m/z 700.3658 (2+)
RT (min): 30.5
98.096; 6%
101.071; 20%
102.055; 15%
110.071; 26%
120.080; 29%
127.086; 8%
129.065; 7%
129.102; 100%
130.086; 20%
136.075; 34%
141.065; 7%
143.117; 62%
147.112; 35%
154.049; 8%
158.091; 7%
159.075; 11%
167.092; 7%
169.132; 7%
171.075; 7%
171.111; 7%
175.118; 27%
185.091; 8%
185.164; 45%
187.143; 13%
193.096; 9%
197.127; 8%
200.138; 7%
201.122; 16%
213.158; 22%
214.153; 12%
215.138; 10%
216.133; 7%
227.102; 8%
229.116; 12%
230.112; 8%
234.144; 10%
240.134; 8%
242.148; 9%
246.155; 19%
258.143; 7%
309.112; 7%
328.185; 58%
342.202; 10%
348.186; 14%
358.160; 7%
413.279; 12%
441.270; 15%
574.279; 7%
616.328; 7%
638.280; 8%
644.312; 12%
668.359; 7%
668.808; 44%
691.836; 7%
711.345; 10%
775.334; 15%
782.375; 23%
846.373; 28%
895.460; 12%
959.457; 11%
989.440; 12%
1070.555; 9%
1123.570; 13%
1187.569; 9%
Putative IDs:
* VLDLIAHM(ox)ESQK (99%)
Mods: oxidation on M8
Calculated monoisotopic mass: 1398.7177 Da
Precursor error: -0.5 ppm
Intensity explained: 48%
Cleavages seen: 7 of 11
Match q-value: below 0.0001
Neutral mass: 1398.717 Da
Order not fixed by the main ion series: V1-L2, M8-Q11
Peak annotations: 101.07 -> imm. Q | 102.06 -> imm. E | 110.07 -> imm. H | 129.10 -> y1-H2O | 130.09 -> y1-NH3 | 147.11 -> y1 | 185.16 -> a2 | 213.16 -> b2 | 258.14 -> y2-NH3 | 328.19 -> b3 | 342.20 -> internal-LDL | 441.27 -> b4 | 574.28 -> y5-CH4SO | 638.28 -> y5 | 668.36 -> p-CH4SO^2+ | 775.33 -> y6 | 782.38 -> y7-CH4SO | 846.37 -> y7 | 895.46 -> y8-CH4SO | 959.46 -> y8 | 1123.57 -> y10-CH4SO | 1187.57 -> y10

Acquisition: Organism: Phaeodactylum tricornutum. The sample: material: cells. Proteins were cut into peptides with trypsin. Instrument used: Q Exactive Plus.